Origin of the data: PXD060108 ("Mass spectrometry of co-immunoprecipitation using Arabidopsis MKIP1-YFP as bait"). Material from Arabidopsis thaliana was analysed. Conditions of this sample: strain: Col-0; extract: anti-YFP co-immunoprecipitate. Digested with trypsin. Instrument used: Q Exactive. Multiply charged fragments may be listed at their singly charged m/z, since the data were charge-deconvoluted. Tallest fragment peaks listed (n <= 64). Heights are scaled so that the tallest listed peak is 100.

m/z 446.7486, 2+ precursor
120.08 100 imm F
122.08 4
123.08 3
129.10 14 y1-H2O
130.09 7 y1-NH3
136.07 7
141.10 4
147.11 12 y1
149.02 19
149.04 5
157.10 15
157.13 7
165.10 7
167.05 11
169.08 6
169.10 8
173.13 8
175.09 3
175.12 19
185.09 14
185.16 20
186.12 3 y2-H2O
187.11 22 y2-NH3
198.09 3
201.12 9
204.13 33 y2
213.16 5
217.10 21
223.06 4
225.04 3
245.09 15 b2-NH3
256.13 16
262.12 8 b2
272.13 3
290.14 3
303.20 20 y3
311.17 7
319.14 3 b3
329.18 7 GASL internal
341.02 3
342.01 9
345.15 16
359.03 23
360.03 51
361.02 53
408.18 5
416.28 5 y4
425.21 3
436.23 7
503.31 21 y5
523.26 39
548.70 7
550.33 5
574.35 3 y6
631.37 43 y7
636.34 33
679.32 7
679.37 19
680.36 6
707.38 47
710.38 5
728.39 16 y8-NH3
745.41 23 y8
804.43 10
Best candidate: FNGASLVGK
Confidence: 99%
Runners-up: none close
Elemental formula: C40H65N11O12; Theoretical neutral mass: 891.4814 Da; Error: +1.4 ppm; Explained intensity: 38%; Bond coverage: 8 of 8; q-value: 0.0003; Neutral mass: 891.483 Da; Residues the ladder does not order: none